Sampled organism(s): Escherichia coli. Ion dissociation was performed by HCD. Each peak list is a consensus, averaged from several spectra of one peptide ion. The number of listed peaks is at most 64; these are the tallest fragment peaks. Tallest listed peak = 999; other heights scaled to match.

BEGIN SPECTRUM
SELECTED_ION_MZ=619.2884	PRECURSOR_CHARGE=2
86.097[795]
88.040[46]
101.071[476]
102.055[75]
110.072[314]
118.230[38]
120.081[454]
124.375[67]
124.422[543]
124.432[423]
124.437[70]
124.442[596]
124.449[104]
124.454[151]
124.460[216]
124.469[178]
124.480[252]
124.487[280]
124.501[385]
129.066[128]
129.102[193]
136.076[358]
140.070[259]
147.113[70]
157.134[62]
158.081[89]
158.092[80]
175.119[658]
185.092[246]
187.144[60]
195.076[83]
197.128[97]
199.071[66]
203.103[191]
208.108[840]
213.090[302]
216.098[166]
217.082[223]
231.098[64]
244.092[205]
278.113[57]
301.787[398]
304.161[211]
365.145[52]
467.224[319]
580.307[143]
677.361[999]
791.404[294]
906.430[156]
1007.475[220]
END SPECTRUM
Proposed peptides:
1) ETTDNPLYER (prob. 99%)
Modifications: none; Formula: C52H80N14O21; Calculated monoisotopic mass: 1236.5622 Da; Bond coverage: 8 of 9; From protein: RecBCD enzyme subunit RecB (recB, P08394); Order not fixed by the main ion series: E1-T2
Annotated peaks: 86.097 -> immonium L/I | 88.040 -> immonium D | 102.055 -> a1 | 136.076 -> immonium Y | 158.092 -> y1-NH3 | 175.119 -> y1 | 203.103 -> a2 | 231.098 -> b2 | 304.161 -> y2 | 467.224 -> y3 | 580.307 -> y4 | 677.361 -> y5 | 791.404 -> y6 | 906.430 -> y7 | 1007.475 -> y8